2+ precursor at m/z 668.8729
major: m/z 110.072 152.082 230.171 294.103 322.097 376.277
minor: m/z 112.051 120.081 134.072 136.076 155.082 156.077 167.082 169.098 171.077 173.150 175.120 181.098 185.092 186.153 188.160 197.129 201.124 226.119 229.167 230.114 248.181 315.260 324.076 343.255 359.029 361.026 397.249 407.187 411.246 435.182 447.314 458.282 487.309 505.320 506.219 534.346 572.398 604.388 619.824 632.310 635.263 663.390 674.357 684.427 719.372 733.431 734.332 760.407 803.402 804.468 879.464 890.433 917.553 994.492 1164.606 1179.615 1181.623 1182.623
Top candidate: [TMT6plex]-LDTN[Deamidated]ESAK[TMT6plex]
ID confidence: 99%
Molecular formula: C51[13C]8H99N11[15N]2O21 | Theoretical neutral mass: 1335.7288 Da | Precursor error: +1.9 ppm | Matched intensity: 33% | Backbone bonds with an ion: 6 of 7 | Protein: Intraflagellar transport protein 57 homolog (Ift57, Q8BXG3) | Position in protein: 218-225 | Taxon: Mus musculus | Neutral mass: 1335.731 Da | Residues whose order the peaks leave open: T3-N4
Ion assignments:
* 230.171 = tag ion
* 315.260 = a1
* 343.255 = b1
* 376.277 = y1
* 447.314 = y2
* 458.282 = b2
* 534.346 = y3
* 663.390 = y4
* 674.357 = b4
* 760.407 = y5-H2O
* 803.402 = b5
* 879.464 = y6
* 890.433 = b6
* 994.492 = y7

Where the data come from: The specimen is from Mus musculus. Sample details: strain: C57BL/6J; material: pancreatic islets.